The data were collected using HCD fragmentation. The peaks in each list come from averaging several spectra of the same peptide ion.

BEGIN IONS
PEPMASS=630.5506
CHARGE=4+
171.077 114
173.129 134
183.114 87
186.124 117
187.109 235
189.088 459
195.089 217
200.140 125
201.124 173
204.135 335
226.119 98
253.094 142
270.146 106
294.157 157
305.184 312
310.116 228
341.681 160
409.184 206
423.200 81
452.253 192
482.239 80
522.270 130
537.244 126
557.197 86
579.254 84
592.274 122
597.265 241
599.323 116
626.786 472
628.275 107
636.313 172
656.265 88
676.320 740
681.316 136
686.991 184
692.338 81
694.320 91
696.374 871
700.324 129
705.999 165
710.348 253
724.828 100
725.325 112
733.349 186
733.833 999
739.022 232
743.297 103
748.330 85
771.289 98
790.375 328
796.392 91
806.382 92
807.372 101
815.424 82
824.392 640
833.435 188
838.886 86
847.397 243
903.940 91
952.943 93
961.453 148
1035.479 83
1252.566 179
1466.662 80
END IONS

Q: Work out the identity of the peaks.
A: 171.077 [b2-H2O] | 173.129 [TV-CO internal] | 183.114 [TV-H2O internal] | 186.124 [y2-H2O] | 187.109 [y2-NH3] | 189.088 [b2] | 195.089 [GH internal] | 201.124 [TV internal] | 204.135 [y2] | 253.094 [HD internal] | 270.146 [b3-H2O] | 294.157 [VGH internal] | 305.184 [y3] | 310.116 [GHD internal] | 409.184 [VGHD internal] | 423.200 [GHDL internal] | 452.253 [y4] | 482.239 [b5] | 579.254 [b6-H2O] | 597.265 [b6] | 599.323 [y5] | 692.338 [b7-H2O] | 696.374 [y6] | 710.348 [b7] | 796.392 [a8] | 806.382 [b8-H2O] | 807.372 [b8-NH3] | 815.424 [y7-H2O] | 824.392 [b8] | 833.435 [y7] | 1035.479 [b10-NH3]

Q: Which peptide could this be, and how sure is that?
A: STVGHDLNLDVC[+57.0215]SKC[+57.0215]HPFFTGK
How sure: 99%
Runners-up: nothing close